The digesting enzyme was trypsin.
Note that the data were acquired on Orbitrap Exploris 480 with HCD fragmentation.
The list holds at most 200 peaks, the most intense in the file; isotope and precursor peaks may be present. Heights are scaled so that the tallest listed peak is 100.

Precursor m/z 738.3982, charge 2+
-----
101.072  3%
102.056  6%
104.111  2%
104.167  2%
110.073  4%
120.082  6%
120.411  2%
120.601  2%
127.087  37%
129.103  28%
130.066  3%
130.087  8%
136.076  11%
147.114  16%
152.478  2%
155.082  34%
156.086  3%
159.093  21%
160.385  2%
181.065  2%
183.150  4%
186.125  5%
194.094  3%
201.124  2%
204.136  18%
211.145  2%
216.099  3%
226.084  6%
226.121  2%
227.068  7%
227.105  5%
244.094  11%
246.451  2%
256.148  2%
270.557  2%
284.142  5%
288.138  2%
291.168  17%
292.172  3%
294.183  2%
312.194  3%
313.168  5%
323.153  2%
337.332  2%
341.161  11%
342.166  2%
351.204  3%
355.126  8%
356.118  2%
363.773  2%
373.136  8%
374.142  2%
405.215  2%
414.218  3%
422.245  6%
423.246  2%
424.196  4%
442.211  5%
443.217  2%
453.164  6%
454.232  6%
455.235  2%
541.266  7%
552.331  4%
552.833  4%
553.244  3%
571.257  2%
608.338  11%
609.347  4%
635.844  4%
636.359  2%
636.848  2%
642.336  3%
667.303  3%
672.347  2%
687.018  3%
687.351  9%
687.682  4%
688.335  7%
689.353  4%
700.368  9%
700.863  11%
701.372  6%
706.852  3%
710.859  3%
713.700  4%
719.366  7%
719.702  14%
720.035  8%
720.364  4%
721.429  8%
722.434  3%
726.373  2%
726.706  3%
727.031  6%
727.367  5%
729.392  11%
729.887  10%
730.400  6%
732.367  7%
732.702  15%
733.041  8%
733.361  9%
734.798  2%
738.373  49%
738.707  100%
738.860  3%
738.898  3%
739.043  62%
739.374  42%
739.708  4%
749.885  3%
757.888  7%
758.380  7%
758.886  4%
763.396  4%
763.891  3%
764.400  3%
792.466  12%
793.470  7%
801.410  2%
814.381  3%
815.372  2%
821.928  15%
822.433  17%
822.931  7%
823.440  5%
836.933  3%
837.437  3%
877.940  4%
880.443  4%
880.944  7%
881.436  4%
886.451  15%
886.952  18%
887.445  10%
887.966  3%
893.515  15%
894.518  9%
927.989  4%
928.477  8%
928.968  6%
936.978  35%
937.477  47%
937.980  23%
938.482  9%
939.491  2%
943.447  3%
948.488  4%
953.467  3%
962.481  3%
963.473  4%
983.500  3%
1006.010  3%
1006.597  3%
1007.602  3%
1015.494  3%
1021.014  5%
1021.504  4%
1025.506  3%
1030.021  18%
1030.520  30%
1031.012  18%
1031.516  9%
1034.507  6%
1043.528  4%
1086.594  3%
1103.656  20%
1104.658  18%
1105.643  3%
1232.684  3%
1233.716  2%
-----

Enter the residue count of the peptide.
14 residues.

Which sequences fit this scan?
QDEPLTAISVAGFK
Posterior probability: 95%

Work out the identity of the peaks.
101.072 = a1, 102.056 = imm(E), 120.082 = imm(F), 129.103 = y1-H2O, 130.087 = y1-NH3, 147.114 = y1, 216.099 = a2, 226.084 = b2-H2O, 227.068 = b2-NH3, 244.094 = b2, 294.183 = y2, 312.194 = int PLT, 351.204 = y3, 355.126 = b3-H2O, 356.118 = b3-NH3, 373.136 = b3, 374.142 = b3+i, 405.215 = y4-NH3, 422.245 = y4, 423.246 = y4+i, 453.164 = b4-NH3, 552.331 = y11(2+), 552.833 = y11(2+)+i, 608.338 = y6, 609.347 = y6+i, 667.303 = b6-NH3, 721.429 = y7, 722.434 = y7+i, 729.392 = prec-H2O(2+), 792.466 = y8, 793.470 = y8+i, 893.515 = y9, 894.518 = y9+i, 937.477 = b9-H2O, 938.482 = b9-H2O+i, 939.491 = b9-H2O+2i, 1006.597 = y10, 1007.602 = y10+i, 1103.656 = y11, 1104.658 = y11+i, 1232.684 = y12
Likely also present: GPWTEKDEAIREIFSYSGK, charge 3, m/z 738.37; its peaks: 155.082 = b2, 204.136 = y2, 291.168 = y3, 341.161 = b3, 442.211 = b4, 454.232 = y4, 541.266 = y5, 571.257 = b5, 688.335 = y6, 814.381 = b7